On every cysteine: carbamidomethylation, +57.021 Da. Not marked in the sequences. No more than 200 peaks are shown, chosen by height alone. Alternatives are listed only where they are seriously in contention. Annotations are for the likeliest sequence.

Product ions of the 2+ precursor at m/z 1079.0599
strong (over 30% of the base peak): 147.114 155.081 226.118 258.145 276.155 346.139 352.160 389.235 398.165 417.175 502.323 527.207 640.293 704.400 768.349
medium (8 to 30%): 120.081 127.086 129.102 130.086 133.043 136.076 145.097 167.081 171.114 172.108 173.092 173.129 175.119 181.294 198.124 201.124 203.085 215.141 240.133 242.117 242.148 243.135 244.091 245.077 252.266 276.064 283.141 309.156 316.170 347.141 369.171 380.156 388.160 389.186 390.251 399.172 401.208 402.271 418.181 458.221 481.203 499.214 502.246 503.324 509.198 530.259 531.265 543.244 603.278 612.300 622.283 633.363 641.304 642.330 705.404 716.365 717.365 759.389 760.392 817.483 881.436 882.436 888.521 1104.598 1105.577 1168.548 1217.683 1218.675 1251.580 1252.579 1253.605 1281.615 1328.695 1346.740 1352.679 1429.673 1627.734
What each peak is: y1-H2O = 129.102, y1-NH3 = 130.086, a2 = 145.097, y1 = 147.114, b2-H2O = 155.081, b2 = 173.092, int. APG = 226.118, a3 = 242.148, int. AGD = 244.091, y2-H2O = 258.145, y2 = 276.155, int. PGAG = 283.141, b4-H2O = 309.156, int. IAM = 316.170, y3 = 389.235, int. PGAGD = 398.165, int. PGAGD 13C = 399.172, int. QLTD = 458.221, y4 = 502.323, y4 13C = 503.324, int. PGAGDE = 527.207, y5 = 633.363, y6 = 704.400, y6 13C = 705.404, y7 = 817.483, y8 = 888.521, y10 = 1104.598, y11 = 1217.683, b13-H2O = 1251.580, b13-H2O 13C = 1252.579
Best candidate: TAPGAGDEIQLTDAIAMLIEK
Estimated confidence: 99%
Mods: none | Calculated monoisotopic mass: 2156.1035 Da | Precursor error: +0.8 ppm | Bond coverage: 11 of 20 | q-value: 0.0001 | Observed mass: 2156.105 Da | Residues the ladder does not order: T1-A2, P3-Q10, T12-D13

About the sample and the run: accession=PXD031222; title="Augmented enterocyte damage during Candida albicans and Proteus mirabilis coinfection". Species in the dataset: Candida albicans and Proteus mirabilis HI4320. Conditions of this sample: strain: HI4320; medium: KBM cell culture medium; treatment: none (unconditioned medium); time: 5 h. The protease used was trypsin. Analysis was carried out on Q Exactive HF.